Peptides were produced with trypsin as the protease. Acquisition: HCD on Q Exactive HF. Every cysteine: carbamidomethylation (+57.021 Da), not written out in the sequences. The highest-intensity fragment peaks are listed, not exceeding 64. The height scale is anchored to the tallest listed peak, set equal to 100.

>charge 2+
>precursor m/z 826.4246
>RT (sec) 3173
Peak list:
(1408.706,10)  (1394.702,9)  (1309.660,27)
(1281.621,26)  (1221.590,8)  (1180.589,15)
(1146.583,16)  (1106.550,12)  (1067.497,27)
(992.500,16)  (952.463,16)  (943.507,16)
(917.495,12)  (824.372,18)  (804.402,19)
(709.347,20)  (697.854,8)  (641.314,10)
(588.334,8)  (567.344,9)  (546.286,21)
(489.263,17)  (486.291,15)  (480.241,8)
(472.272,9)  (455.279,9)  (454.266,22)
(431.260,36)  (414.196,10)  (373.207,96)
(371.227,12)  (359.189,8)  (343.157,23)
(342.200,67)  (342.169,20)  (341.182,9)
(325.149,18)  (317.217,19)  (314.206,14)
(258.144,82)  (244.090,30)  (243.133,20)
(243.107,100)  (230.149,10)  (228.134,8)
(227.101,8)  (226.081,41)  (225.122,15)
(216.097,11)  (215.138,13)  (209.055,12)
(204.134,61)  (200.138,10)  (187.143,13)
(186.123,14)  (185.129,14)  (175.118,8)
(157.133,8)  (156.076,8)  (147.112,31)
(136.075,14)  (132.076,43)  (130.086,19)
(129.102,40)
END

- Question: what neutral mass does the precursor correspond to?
  Using (m/z − 1.00728) × 2, the mass is 1650.835 Da.

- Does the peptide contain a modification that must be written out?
  Yes, report deamidation on N11.

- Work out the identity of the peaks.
  y1-H2O 129.102, y1-NH3 130.086, Y immonium 136.075, y1 147.112, y2-H2O 186.123, y2 204.134, a3 230.149, b3 258.144, y3 317.217, internal-N(deam)NI 343.157, b4 371.227, y4 431.260, b5-H2O 454.266, b5 472.272, y5 546.286, b6-H2O 567.344, y11^2+ 641.314, y12^2+ 697.854, y6 709.347, y7 824.372, b9 943.507, y8 952.463, y9 1067.497, y10 1180.589, b11 1221.590, y11 1281.621, y12 1394.702

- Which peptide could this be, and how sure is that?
  #1 SGILTLDKDYN(deam)NIGK (99%)

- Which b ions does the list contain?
  b3, b4, b5, b9 and b11.

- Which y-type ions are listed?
  y1, y2, y3, y4, y5, y6, y7, y8, y9, y10, y11 and y12.

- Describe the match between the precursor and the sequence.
  Taking 826.4305 as the calculated m/z, the error equals -7.2 ppm.

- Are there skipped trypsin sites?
  missed=1; after K8.